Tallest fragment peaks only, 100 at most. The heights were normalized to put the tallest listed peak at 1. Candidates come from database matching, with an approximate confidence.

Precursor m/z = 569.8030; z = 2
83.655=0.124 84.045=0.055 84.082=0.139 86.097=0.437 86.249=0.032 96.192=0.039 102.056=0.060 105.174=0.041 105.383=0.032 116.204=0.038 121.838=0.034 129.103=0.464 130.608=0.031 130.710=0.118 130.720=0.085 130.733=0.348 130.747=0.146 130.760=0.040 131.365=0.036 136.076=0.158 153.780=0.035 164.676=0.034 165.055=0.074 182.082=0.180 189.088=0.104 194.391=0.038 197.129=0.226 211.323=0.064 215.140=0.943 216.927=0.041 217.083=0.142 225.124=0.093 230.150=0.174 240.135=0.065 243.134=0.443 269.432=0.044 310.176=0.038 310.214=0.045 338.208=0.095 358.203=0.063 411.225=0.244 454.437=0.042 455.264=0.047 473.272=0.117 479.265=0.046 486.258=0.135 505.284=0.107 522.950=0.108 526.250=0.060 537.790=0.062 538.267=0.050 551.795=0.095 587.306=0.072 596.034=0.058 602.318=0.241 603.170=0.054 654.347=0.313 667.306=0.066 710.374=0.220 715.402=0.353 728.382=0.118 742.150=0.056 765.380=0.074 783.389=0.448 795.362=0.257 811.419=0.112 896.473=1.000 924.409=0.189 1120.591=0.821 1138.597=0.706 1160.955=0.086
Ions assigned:
y1 182.082
y2 310.176
y3 411.225
y4 526.250
y5 654.347
y6 783.389
y7 896.473
y8^2 505.284
b2 243.134
b6 728.382
b8^2 479.265
y6-H2O 765.380
b2-H2O 225.124
b3-H2O 338.208
b6-H2O 710.374
b7-H2O 811.419
a1 102.056
a2 215.140
precursor 1138.597
internal DT-CO 189.088
internal DT 217.083
internal TK 230.150
internal KDTK 473.272
internal IEKD 486.258
E-H2O immonium 84.045
K-NH3 immonium 84.082
L/I immonium 86.097
Y immonium 136.076
Best hit: EIIEKDTKY
Confidence: 0.99
Could also be: none
Mods: none; Calculated monoisotopic mass: 1137.5918 Da; Precursor error: -0.3 ppm; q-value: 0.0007; Source protein: Nuclear envelope integral membrane protein 1 (NEMP1, O14524); Taxon: Homo sapiens

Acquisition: Sample origin: Homo sapiens. The sample: material: xenograft tumor from NSG mouse; clinical group: acute myeloid leukemia; extract: MHC class I peptides. The experiment did not involve protease digestion of the sample. What were the spectra measured on? Q Exactive HF.